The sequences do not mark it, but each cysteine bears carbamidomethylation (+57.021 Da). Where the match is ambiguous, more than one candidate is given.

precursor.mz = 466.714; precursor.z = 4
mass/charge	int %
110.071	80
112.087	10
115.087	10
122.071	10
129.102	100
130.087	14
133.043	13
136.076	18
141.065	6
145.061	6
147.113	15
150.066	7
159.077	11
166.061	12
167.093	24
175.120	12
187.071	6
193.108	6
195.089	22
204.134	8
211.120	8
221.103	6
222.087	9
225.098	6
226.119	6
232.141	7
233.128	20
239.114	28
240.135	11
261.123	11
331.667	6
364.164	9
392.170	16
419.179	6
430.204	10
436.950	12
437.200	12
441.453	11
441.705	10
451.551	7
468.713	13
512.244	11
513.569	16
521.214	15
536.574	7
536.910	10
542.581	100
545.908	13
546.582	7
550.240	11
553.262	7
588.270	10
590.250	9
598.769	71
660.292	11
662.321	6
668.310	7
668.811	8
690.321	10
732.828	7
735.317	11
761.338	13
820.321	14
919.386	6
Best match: THSGERPYVCRECGR 0.99
Modified residues: only the fixed ones | Chemical formula: C74H118N28O25S2 | Monoisotopic mass: 1862.8264 Da | Share of listed intensity explained: 61% | Backbone bonds with an ion: 12 of 14 | Measured neutral mass: 1862.827 Da
Ion assignments: H immonium 110.071; R-NH3 immonium 112.087; C(cam) immonium 133.043; Y immonium 136.076; int SG 145.061; int GE-CO 159.077; y1+ 175.120; int GE 187.071; a2+ 211.120; b2-H2O+ 221.103; int HS 225.098; y2+ 232.141; int PY-CO 233.128; b2+ 239.114; int PY 261.123; y3+ 392.170; y6++ 419.179; int SGER 430.204; y14++++ 441.453; y14++++ M+1 441.705; y10+++ 451.551; y7++ 468.713; y12+++ 513.569; y4+ 521.214; y13+++ 542.581; y8++ 550.240; y14+++ 588.270; y9-NH3++ 590.250; y9++ 598.769; y5-NH3+ 660.292; b6+ 668.310; y11-NH3++ 732.828; y12-NH3++ 761.338; y6-NH3+ 820.321; y7-NH3+ 919.386

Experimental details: Recorded for this sample: run type: standard. For these spectra the fragmentation method was HCD. No biological sample was used; the peptides were synthesised.